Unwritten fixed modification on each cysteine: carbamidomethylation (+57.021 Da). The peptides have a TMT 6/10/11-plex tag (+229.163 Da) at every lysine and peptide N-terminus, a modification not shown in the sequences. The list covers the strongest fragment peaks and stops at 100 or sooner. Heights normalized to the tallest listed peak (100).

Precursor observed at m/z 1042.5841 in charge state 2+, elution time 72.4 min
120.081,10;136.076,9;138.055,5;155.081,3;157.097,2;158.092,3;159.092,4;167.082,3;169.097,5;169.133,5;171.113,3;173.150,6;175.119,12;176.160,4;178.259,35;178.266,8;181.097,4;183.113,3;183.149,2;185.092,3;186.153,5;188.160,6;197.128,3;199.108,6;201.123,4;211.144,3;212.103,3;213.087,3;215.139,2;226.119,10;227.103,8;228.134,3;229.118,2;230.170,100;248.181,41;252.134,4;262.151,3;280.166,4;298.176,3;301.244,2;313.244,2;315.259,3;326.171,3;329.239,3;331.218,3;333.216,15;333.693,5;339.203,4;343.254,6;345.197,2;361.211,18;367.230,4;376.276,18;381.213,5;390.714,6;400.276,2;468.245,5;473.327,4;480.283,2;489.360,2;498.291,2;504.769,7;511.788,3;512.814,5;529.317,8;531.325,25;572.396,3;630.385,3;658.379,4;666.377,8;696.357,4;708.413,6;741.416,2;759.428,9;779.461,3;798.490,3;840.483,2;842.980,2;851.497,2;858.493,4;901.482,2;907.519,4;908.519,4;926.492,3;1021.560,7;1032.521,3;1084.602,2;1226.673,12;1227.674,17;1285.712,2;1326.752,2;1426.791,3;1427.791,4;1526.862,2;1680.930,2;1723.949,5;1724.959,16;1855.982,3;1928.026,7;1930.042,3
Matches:
1) MPTVTVPQLELDVGLSR (90%)
Molecular formula: C89[13C]4H159N22[15N]O28S
Order not fixed by the main ion series: P2-V4, P7-D12, V13-L15
Peak assignments: 230.170: whole tag, 531.325: y5, 361.211: b1, 1227.674: y11 M+1, 333.216: a1, 175.119: y1, 1226.673: y11, 759.428: b5, 1723.949: y16, 658.379: b4, 858.493: b6, 1427.791: y13 M+1, 630.385: a4, 158.092: y1-NH3, 1426.791: y13, 262.151: y2, 741.416: b5-H2O, 840.483: b6-H2O

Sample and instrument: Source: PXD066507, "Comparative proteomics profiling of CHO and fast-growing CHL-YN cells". Sample source (organism): Cricetulus griseus. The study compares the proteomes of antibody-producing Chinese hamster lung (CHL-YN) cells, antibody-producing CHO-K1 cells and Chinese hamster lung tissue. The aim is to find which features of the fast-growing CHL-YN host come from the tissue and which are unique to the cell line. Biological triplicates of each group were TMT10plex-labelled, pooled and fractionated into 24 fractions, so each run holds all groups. Sample conditions: tmt channels: CHO-K1-IgG cells, CHL-YN-IgG cells, lung tissue (triplicates); fraction: 12. Digestion enzyme: trypsin. The spectra come from Orbitrap Fusion Lumos, and fragmentation was by HCD.